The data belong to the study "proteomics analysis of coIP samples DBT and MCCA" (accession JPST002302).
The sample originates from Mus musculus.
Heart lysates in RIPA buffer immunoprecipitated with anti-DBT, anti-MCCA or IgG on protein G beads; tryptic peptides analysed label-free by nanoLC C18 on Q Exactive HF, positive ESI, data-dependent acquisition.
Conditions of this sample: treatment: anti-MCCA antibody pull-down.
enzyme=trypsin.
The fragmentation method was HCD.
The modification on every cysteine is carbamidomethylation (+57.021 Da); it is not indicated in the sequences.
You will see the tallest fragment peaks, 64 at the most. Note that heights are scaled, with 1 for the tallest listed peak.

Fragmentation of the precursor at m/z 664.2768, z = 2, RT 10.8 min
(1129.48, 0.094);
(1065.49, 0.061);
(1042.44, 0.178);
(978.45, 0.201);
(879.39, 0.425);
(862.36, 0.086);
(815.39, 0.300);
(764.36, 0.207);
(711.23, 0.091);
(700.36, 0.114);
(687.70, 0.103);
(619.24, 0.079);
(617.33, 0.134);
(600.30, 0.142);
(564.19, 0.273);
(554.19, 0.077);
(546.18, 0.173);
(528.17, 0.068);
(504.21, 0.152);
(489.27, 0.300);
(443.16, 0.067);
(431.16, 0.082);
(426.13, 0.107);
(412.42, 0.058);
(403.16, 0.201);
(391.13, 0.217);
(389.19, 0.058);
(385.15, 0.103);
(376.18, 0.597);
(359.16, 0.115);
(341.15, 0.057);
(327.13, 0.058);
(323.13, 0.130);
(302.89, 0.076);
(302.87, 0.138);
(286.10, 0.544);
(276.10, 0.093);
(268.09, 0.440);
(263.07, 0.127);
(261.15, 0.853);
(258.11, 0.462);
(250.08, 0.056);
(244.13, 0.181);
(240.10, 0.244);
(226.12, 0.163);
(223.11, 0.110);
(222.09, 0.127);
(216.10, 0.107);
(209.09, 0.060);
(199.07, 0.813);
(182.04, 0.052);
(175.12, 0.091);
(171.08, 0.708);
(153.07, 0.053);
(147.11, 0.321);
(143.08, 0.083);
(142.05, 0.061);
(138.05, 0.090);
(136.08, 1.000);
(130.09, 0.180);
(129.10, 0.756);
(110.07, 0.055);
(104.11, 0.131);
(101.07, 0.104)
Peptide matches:
1. (+26.02)-DGSYDM(+15.99)QIDNK - 90%
Mods: an acetaldehyde adduct on the N-terminus and oxidation on M6; Precursor error: -0.6 ppm; Cleavages seen: 10 of 10; Neutral mass: 1326.539 Da
Interpreted peaks: y1 at 147.11 | y2 at 261.15 | y3 at 376.18 | y4 at 489.27 | y5 at 617.33 | y6 at 764.36 | y7 at 879.39 | y8 at 1042.44 | y9 at 1129.48 | b1 at 142.05 | b2 at 199.07 | b3 at 286.10 | b5 at 564.19 | b6 at 711.23 | y1-H2O at 129.10 | y1-NH3 at 130.09 | y2-NH3 at 244.13 | y3-NH3 at 359.16 | y5-NH3 at 600.30 | y6-CH4SO at 700.36 | y7-CH4SO at 815.39 | y7-NH3 at 862.36 | y8-CH4SO at 978.45 | y9-CH4SO at 1065.49 | b3-H2O at 268.09 | b4-H2O at 431.16 | b5-H2O at 546.18 | a2 at 171.08 | a3 at 258.11 | internal DM(+15.99) at 263.07 | internal M(+15.99)Q at 276.10 | internal M(+15.99)QI at 389.19 | internal DM(+15.99)Q at 391.13 | internal YDM(+15.99) at 426.13 | internal DM(+15.99)QI at 504.21 | internal YDM(+15.99)Q at 554.19 | imm Q at 101.07 | imm Y at 136.08